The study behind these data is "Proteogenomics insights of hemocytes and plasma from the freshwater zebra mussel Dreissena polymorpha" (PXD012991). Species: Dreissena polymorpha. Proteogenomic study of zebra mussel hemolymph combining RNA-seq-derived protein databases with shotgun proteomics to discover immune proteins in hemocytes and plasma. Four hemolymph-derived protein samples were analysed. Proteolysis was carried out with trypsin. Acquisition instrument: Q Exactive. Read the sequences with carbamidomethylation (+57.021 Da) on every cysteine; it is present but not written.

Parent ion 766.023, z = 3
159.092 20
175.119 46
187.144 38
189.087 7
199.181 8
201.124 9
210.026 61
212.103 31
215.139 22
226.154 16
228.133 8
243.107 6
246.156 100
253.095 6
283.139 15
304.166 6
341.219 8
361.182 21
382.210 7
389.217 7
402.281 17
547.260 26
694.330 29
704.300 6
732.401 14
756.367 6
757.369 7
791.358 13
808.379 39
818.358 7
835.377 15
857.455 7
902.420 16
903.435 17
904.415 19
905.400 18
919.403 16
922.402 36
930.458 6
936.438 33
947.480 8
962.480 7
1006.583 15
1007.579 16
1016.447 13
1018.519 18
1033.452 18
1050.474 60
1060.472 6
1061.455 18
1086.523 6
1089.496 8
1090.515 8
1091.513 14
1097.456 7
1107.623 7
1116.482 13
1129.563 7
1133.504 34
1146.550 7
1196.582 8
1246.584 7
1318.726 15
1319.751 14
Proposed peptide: KPYW(diox)NNSPNINQNFWDAR
Certainty: highly likely, 85%
Mods: dioxidation on W4
Backbone bonds with an ion: 13 of 17
Source protein: GH16 domain-containing protein (DPMN_188878, A0A9D4DRI8)
Residues: 432-449
Protein's organism: Dreissena polymorpha
Precursor neutral mass: 2295.047 Da
Interpreted peaks: 159.092 = immonium W, 175.119 = y1, 212.103 = internal-PN, 226.154 = b2, 228.133 = internal-NI, 243.107 = internal-NQ, 246.156 = y2, 361.182 = y3, 389.217 = b3, 547.260 = y4, 694.330 = y5, 704.300 = b5-NH3, 791.358 = y6-NH3, 808.379 = y6, 818.358 = b6-NH3, 835.377 = b6, 919.403 = y7-NH3, 922.402 = b7, 936.438 = y7, 1033.452 = y8-NH3, 1050.474 = y8, 1061.455 = b17++, 1116.482 = b9-NH3, 1133.504 = b9, 1146.550 = y9-NH3, 1246.584 = b10